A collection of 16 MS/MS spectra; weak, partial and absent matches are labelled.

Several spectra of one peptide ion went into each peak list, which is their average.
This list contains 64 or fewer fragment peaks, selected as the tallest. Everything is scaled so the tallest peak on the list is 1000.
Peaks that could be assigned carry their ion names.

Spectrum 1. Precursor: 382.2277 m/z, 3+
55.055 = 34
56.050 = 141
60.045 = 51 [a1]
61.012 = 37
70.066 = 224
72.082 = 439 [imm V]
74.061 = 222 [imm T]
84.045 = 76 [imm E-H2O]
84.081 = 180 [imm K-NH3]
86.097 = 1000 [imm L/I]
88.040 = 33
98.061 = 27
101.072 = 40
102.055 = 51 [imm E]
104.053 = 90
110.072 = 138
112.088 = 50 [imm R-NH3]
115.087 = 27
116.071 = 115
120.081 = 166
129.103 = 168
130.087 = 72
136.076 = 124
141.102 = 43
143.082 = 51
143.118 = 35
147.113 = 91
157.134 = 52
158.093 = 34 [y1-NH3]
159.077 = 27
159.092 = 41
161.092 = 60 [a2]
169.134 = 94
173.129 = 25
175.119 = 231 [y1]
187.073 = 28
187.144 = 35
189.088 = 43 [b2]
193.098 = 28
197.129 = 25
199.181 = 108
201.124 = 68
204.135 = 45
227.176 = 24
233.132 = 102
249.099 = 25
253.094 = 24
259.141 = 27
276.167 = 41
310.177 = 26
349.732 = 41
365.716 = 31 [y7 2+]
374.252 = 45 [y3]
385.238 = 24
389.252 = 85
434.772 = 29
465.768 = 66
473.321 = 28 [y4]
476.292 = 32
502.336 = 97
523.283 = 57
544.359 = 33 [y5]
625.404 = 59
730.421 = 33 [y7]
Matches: {"STLLGEAVAKR": "fairly confident", "KLSEQGLITR": "doubtful"}
Another sequence also explains some of the peaks.

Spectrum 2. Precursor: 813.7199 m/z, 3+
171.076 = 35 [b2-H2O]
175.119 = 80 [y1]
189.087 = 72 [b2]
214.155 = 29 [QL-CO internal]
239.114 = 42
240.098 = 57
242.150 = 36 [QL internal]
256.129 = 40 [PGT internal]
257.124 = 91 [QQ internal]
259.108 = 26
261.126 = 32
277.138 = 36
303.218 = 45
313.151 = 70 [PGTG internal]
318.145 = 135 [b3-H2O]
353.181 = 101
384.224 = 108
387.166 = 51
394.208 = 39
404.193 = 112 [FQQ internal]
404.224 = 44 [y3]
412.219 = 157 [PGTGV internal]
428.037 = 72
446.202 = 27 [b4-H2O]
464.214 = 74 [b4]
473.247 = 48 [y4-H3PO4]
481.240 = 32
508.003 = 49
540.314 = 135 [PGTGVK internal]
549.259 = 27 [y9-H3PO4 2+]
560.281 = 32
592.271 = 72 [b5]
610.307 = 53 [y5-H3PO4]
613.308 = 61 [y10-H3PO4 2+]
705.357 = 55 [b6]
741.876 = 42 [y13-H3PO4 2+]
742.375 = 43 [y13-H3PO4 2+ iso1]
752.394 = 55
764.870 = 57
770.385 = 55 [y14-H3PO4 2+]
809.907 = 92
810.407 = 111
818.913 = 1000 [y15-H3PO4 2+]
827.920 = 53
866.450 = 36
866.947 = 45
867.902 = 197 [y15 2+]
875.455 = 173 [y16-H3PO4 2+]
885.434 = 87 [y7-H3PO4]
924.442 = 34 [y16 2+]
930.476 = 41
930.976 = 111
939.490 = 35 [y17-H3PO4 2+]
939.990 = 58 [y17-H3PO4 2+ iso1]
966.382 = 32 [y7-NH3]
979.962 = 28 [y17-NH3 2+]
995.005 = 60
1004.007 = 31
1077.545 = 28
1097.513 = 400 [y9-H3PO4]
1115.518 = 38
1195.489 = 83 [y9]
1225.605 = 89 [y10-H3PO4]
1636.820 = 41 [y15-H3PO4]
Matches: {"STFQQLPGTGVKPDQFHS[Phospho]QTR": "fairly confident", "STFQQLPGTGVKPDQFHSQT[Phospho]R": "doubtful"}
The doubt is over which residue is modified.

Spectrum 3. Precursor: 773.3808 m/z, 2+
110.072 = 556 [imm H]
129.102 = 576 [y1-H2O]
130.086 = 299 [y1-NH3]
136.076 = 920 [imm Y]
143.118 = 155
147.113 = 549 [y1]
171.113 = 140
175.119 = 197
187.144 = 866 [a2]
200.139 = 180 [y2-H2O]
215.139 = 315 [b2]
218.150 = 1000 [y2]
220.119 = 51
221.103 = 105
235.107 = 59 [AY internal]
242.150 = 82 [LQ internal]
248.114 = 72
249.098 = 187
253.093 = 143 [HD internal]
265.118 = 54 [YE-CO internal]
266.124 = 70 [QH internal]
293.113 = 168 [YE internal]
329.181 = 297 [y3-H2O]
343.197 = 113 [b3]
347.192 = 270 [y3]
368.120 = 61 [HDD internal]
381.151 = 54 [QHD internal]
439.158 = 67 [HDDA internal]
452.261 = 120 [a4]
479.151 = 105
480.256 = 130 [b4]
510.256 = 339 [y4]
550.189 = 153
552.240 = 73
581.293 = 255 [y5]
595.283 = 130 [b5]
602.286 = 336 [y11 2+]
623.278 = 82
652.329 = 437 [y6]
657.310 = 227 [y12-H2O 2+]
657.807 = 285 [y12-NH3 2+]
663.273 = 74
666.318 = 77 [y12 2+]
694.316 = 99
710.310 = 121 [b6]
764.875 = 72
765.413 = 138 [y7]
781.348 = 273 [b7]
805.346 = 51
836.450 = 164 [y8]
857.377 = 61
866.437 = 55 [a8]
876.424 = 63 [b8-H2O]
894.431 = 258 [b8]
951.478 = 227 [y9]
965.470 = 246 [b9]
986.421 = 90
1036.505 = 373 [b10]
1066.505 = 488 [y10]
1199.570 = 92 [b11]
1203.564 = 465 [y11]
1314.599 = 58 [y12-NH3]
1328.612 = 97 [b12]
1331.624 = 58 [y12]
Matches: {"TLQHDDAIAAYEAK": "confident"}

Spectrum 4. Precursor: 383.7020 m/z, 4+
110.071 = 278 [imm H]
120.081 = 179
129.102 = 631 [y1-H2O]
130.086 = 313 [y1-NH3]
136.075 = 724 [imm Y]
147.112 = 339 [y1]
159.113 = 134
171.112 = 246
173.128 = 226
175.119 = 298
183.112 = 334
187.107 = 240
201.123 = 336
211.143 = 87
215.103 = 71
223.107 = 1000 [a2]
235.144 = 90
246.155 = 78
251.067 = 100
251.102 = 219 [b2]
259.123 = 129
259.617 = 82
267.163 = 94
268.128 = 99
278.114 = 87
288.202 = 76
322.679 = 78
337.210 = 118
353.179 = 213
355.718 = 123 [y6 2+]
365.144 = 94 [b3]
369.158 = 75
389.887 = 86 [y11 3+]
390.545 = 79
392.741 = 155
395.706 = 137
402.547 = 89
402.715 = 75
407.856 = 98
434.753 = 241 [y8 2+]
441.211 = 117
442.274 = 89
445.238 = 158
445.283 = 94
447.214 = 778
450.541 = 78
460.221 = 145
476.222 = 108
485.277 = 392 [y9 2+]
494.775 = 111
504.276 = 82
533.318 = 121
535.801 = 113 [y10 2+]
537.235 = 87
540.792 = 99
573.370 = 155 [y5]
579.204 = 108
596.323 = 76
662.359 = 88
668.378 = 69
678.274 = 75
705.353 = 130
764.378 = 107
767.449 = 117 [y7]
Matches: {"SYNPTTTGHKGQIK": "confident"}

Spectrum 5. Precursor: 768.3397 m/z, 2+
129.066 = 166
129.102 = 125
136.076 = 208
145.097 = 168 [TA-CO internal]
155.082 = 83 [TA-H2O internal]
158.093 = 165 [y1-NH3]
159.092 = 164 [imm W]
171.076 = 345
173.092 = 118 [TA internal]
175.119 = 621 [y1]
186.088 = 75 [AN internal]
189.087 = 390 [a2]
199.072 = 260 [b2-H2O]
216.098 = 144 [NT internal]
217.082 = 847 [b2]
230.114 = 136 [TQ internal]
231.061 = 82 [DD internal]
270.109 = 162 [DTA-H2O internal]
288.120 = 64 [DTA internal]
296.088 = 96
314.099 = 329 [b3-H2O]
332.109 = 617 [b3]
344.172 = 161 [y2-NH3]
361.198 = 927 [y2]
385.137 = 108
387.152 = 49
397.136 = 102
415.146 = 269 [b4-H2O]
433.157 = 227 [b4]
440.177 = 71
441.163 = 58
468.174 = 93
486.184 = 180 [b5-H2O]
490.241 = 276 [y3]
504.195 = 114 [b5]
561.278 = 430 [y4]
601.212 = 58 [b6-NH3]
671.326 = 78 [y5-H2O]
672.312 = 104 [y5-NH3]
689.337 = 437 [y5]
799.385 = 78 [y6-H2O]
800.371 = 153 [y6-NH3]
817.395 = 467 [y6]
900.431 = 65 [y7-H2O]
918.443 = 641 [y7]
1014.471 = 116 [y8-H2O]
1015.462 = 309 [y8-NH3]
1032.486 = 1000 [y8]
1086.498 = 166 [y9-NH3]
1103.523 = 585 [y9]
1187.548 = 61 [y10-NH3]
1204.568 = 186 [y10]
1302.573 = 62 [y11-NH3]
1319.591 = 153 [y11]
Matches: {"TDDTANTQQAEWR": "confident"}

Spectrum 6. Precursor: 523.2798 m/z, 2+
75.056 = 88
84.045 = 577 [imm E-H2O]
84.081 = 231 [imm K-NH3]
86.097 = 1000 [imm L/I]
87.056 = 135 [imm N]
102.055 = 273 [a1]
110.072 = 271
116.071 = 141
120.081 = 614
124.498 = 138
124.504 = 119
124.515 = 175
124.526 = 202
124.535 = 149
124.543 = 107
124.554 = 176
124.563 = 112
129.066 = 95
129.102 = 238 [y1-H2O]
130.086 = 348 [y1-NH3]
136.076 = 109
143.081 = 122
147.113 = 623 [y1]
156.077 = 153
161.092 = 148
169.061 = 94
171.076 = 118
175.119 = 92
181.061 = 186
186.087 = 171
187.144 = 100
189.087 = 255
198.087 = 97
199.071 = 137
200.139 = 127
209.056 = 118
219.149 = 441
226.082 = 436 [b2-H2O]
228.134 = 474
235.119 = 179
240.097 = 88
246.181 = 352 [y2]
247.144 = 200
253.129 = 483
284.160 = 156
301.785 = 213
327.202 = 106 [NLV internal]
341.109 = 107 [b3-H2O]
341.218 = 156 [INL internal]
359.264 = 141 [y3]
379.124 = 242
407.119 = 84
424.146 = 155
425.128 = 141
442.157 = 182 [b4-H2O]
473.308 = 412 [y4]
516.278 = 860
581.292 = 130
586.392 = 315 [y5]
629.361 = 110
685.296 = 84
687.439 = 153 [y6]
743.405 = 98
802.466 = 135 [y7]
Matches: {"ENDTINLVK": "fairly confident"}

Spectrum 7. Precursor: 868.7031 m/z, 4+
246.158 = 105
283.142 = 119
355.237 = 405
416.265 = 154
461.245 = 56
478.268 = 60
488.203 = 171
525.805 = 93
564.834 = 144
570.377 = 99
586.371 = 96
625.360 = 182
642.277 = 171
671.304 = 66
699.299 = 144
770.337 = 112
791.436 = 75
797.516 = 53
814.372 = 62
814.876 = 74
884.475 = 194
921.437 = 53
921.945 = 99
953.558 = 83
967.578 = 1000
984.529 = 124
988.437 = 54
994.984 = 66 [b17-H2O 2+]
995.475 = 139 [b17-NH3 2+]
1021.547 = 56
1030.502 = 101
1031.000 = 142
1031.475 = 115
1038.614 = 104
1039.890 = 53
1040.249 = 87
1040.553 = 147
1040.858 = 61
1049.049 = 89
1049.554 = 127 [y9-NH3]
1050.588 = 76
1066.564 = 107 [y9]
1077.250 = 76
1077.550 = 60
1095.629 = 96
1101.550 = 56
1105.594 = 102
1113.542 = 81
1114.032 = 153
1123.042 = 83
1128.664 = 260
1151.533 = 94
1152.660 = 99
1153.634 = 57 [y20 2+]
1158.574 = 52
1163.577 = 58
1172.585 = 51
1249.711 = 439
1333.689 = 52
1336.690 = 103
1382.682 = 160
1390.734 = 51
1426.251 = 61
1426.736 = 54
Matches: {"TLPLNEALQWHFELTVNTANIVENYATLTR": "tentative"}

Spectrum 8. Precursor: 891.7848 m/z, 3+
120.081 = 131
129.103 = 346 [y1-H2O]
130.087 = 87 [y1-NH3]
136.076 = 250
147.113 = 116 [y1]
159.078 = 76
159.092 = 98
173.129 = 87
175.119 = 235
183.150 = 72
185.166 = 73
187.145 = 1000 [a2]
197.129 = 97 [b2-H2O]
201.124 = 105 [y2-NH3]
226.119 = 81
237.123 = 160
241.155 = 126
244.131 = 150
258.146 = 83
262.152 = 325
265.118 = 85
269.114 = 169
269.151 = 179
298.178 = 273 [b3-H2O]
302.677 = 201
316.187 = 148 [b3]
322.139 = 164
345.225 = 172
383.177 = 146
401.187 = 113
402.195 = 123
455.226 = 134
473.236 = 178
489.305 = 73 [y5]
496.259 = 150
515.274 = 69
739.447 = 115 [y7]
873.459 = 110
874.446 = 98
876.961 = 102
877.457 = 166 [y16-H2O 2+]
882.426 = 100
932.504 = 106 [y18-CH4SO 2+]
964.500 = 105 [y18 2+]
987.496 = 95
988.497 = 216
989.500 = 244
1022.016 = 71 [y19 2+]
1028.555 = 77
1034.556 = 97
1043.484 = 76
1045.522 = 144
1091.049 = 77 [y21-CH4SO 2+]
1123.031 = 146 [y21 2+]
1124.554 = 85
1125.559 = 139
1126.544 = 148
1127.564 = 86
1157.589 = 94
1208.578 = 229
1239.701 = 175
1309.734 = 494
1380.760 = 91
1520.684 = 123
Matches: {"TLTISDN[Deamidated]GVGM[Oxidation]TRDEVIDHLGTIAK": "fairly confident"}

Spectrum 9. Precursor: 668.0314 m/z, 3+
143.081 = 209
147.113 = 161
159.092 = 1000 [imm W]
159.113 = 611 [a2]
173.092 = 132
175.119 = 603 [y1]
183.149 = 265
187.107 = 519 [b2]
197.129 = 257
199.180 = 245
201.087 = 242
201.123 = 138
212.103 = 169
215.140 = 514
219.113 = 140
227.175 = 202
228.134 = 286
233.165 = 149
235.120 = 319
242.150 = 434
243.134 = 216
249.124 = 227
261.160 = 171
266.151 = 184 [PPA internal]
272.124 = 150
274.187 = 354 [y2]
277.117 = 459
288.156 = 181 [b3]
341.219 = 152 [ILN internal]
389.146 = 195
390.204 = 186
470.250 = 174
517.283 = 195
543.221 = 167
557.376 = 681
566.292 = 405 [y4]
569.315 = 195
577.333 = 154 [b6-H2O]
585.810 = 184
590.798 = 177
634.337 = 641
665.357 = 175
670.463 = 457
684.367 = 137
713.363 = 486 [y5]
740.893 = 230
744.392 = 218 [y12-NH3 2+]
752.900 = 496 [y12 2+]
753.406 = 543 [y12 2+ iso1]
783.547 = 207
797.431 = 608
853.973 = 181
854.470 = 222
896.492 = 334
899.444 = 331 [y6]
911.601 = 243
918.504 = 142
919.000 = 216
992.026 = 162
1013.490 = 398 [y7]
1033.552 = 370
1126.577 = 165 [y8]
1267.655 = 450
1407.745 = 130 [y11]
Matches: {"SVTPLPPAILNWFYEVR": "confident"}

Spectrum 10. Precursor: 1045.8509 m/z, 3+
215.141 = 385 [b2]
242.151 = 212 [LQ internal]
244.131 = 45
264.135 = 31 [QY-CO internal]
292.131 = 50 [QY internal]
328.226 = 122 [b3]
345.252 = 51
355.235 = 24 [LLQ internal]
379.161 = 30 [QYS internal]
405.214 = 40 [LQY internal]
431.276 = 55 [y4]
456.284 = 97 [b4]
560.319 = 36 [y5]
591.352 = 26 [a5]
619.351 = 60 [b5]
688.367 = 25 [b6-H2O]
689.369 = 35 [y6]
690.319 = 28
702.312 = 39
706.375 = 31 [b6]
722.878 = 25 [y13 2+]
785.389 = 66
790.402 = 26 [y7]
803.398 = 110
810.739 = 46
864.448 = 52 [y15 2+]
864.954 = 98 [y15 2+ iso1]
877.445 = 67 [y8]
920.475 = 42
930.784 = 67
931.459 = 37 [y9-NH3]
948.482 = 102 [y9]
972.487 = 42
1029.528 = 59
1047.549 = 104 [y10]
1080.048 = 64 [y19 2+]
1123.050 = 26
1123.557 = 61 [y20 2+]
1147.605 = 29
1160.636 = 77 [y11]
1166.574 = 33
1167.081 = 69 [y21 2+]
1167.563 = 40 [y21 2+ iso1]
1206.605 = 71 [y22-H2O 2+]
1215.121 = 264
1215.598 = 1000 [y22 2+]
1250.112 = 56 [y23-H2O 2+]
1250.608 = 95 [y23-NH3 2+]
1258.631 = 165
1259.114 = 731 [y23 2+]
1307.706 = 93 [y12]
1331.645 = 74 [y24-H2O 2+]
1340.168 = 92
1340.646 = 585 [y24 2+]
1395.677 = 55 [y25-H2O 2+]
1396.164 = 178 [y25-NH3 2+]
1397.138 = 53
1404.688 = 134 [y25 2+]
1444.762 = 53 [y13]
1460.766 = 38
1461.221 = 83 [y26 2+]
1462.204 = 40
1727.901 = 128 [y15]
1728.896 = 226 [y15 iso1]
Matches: {"TLLQYSPSSTN[Deamidated]SQPWHFIVASTEEGKAR": "fairly confident"}

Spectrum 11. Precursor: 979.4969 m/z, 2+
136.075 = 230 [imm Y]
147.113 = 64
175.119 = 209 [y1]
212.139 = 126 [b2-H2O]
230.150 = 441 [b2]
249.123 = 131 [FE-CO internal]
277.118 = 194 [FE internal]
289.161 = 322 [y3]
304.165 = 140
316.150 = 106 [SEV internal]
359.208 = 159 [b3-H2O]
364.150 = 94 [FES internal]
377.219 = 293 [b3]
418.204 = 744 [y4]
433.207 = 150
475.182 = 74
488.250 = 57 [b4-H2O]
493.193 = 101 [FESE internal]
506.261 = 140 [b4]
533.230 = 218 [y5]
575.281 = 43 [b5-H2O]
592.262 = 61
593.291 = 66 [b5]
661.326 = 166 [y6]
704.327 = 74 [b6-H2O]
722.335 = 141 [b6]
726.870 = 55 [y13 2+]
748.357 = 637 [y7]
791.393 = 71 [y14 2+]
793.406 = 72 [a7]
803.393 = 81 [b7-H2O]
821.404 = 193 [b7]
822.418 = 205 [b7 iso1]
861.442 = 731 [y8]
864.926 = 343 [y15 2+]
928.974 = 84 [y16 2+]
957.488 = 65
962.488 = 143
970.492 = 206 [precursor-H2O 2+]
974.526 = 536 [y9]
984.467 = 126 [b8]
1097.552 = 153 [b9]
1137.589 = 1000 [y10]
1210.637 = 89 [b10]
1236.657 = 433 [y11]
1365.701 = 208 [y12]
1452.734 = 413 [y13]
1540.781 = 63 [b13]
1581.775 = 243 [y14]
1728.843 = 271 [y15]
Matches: {"TKFESEVYILSKDEGGR": "confident"}

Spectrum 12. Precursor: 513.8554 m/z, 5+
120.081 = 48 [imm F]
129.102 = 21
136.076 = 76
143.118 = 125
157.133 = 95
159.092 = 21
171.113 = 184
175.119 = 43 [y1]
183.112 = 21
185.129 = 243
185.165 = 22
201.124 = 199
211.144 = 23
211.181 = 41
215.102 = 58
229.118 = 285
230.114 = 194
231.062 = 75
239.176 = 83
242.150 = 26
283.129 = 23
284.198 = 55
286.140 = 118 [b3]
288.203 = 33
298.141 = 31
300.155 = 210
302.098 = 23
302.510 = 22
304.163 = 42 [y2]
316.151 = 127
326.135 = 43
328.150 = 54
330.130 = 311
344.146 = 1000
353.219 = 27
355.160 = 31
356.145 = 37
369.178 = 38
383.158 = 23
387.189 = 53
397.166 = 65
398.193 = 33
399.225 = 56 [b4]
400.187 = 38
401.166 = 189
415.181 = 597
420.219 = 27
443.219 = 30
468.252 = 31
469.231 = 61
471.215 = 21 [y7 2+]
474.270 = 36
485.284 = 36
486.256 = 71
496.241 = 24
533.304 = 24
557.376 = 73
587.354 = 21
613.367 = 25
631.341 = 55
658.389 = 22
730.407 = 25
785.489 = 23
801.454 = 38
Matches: {"STPLTLAAAENSAFIHHTHFDER": "fairly confident"}

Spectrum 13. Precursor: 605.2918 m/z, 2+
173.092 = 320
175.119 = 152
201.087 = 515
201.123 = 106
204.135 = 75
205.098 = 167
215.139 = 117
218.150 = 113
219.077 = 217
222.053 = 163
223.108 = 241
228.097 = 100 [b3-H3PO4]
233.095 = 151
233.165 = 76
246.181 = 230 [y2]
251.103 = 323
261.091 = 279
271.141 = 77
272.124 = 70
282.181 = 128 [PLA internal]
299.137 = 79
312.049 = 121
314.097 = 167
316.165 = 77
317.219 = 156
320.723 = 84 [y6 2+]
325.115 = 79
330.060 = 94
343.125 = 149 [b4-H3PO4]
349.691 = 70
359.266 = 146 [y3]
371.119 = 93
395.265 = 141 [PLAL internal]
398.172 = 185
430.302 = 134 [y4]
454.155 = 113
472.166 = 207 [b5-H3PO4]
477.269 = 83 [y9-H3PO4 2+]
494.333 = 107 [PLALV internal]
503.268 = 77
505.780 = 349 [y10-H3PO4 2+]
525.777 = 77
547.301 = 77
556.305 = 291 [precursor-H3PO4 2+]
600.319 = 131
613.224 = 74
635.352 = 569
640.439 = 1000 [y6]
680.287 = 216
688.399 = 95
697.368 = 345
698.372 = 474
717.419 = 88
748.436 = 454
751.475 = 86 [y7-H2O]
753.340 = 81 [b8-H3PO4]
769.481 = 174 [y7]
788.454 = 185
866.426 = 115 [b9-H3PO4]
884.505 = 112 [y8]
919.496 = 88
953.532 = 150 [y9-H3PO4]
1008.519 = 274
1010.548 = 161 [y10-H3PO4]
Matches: {"TGS[Phospho]DEPLALVK": "confident"}

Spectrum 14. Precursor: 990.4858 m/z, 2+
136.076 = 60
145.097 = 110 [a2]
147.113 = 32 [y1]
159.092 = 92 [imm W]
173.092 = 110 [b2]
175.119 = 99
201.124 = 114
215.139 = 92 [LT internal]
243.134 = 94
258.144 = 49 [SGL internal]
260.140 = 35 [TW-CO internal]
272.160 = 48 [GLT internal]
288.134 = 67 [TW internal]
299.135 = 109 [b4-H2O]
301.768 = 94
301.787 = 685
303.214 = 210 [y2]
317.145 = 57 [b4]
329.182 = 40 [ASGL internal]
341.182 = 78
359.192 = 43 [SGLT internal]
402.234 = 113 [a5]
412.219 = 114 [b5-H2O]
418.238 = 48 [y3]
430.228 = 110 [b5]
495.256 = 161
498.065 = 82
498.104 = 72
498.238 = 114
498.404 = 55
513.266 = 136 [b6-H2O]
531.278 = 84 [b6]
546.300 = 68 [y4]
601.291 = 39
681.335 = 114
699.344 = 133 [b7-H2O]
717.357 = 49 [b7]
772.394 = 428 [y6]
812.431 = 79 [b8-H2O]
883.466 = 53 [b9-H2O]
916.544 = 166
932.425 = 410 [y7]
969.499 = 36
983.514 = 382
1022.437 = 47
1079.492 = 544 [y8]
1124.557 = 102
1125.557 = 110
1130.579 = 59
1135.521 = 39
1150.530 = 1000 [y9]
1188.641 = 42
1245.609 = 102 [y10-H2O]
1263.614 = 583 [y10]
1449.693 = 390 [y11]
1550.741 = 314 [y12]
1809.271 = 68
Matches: {"TASGLTWLAFC[Carbamidomethyl]PEQDRK": "confident"}

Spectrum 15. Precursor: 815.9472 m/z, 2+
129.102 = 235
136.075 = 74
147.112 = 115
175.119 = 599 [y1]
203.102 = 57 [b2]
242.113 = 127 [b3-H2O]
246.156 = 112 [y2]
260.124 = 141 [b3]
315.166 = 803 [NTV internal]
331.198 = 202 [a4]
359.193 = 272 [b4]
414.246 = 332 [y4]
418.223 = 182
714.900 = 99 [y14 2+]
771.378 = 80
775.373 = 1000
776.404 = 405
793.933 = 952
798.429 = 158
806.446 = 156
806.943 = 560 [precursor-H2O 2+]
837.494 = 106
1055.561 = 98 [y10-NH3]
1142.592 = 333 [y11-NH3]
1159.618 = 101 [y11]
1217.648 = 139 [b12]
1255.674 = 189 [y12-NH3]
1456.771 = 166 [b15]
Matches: {"TTGVISSNTVTRPAAR": "fairly confident"}

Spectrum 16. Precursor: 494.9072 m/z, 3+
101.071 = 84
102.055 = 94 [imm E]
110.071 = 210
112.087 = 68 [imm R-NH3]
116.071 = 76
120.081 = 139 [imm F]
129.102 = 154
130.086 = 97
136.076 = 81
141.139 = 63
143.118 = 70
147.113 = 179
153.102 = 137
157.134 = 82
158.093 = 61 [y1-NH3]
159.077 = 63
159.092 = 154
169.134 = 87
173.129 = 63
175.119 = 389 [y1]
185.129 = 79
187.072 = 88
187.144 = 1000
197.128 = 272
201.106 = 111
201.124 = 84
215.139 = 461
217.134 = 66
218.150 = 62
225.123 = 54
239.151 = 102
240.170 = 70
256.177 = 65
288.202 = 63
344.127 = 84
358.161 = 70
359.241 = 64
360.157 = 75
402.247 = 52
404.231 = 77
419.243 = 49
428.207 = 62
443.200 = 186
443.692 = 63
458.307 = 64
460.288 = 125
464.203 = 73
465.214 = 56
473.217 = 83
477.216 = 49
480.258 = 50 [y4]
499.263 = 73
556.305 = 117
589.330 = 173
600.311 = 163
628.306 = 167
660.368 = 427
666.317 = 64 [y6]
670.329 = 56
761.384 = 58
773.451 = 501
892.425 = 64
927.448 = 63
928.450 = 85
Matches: {"TN[Deamidated]DTLAVTGEAFSR": "tentative"}

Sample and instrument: Source organism: Escherichia coli. Which fragmentation method? HCD.